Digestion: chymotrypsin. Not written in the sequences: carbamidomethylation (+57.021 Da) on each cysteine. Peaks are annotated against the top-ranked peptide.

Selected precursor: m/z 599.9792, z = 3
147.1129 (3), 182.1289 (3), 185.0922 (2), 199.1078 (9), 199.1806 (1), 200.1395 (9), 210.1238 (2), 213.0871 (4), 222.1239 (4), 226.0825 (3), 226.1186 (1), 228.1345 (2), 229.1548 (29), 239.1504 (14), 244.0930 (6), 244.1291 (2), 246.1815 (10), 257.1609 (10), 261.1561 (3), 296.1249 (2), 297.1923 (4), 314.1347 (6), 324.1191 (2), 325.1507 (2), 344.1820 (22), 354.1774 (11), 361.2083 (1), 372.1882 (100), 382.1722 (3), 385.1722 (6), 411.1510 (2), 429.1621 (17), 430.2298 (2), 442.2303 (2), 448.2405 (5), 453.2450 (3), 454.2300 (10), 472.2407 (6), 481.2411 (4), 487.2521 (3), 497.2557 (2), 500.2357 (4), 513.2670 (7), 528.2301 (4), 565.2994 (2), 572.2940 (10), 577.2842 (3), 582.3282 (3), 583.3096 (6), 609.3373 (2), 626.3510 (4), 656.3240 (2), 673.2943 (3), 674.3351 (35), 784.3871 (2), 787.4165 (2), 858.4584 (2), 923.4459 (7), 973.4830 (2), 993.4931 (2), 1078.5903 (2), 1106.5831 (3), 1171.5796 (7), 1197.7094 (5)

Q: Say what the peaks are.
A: 147.1129 (y1+), 246.1815 (y2+), 361.2083 (y3+), 448.2405 (y4+), 577.2842 (y5+), 674.3351 (y6+), 787.4165 (y7+), 858.4584 (y8+), 973.4830 (y9+), 1171.5796 (y11+), 228.1345 (b2+), 229.1548 (y2-NH3+), 344.1820 (y3-NH3+), 430.2298 (y4-H2O+), 656.3240 (y6-H2O+), 210.1238 (b2-H2O+), 325.1507 (b3-H2O+), 382.1722 (b4-H2O+), 481.2411 (b5-H2O+), 609.3373 (b6-H2O+), 923.4459 (b9-NH3+), 993.4931 (b10-H2O+), 497.2557 (b10-H2O++), 1106.5831 (b11-H2O+), 200.1395 (a2+), 296.1249 (internal PTD-H2O), 314.1347 (internal PTD), 385.1722 (internal PTDA), 429.1621 (internal PESD), 442.2303 (internal KPTD), 528.2301 (internal PESDV)

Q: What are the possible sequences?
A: QVDGVKPTDALPESDVK - very strong, 99%

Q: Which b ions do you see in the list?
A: b2.